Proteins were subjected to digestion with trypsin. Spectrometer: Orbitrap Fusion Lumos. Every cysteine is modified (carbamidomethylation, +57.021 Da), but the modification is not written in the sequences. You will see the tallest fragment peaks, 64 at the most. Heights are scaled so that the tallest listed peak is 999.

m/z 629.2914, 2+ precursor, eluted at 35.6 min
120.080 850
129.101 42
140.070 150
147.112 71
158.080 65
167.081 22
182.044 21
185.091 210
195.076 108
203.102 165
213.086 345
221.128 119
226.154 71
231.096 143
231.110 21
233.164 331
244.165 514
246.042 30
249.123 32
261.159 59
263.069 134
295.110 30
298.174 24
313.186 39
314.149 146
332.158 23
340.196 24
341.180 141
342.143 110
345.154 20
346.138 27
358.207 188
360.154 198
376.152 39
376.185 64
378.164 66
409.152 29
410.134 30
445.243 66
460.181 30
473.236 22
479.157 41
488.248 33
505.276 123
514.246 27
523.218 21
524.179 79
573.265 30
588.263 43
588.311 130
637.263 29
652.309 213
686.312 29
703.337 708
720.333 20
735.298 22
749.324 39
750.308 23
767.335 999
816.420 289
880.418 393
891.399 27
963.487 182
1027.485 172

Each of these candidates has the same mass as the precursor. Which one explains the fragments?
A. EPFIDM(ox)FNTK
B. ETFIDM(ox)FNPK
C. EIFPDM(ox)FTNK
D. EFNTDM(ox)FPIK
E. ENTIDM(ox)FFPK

It's B: ETFIDM(ox)FNPK. Compare the matched b and y ions: 2 for A, 11 for B, 3 for C, 1 for D and 2 for E.

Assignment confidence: 99%
Peaks accounted for: y1 (147.112), y2 (244.165), y3 (358.207), y4 (505.276), y5 (652.309), y6 (767.335), y7 (880.418), y8 (1027.485), y8 2+ (514.246), b2 (231.096), b3 (378.164), y1-H2O (129.101), y2-H2O (226.154), y3-H2O (340.196), y3-NH3 (341.180), y4-NH3 (488.248), y5-CH4SO (588.311), y6-CH4SO (703.337), y6-H2O (749.324), y6-NH3 (750.308), y7-CH4SO (816.420), y8-CH4SO (963.487), b2-H2O (213.086), b3-H2O (360.154), b4-H2O (473.236), b5-H2O (588.263), b6-H2O (735.298), a2 (203.102), int(TF-CO) (221.128), int(TF-H2O) (231.110), int(FI-CO) (233.164), int(TF) (249.123), int(FI) (261.159), int(DM(ox)) (263.069), int(M(ox)F) (295.110), int(IDM(ox)) (376.152), int(FID) (376.185), int(M(ox)FN) (409.152), int(DM(ox)F) (410.134), int(FIDM(ox)) (523.218), int(DM(ox)FN) (524.179), Imm-F (120.080)